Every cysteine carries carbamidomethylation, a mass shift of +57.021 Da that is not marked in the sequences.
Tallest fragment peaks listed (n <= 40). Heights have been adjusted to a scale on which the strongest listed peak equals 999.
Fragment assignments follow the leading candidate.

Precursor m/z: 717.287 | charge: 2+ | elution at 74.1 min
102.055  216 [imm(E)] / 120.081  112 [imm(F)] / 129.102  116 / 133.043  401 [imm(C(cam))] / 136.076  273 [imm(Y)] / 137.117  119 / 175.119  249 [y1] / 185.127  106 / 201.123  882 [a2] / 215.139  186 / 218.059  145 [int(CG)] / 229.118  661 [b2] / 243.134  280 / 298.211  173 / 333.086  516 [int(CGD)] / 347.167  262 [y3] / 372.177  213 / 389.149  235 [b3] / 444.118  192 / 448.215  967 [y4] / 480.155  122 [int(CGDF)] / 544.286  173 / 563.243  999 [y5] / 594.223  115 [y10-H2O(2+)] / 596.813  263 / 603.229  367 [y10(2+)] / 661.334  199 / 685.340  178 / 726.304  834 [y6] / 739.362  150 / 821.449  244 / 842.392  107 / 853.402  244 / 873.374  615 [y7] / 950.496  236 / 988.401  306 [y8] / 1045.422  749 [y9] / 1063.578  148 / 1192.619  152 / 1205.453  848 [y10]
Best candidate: VECGDFYN[+0.9840]TGDR
Assignment confidence: very strong
Lower-ranked matches: n/a
Formula: C59H84N16O24S
Theoretical neutral mass: 1432.5565 Da
Matched intensity: 74%
Bond coverage: 9 of 11
Species: Homo sapiens
Order not fixed by the main ion series: V1-E2, G10-D11

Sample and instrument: The material is from Homo sapiens. Sample conditions: material: prostate tissue, FFPE radical prostatectomy; extract: whole cell protein extract, FASP digest; method: super-SILAC spike-in, SAX fractionation, Q Exactive. The protease used was trypsin. Fragmented using HCD.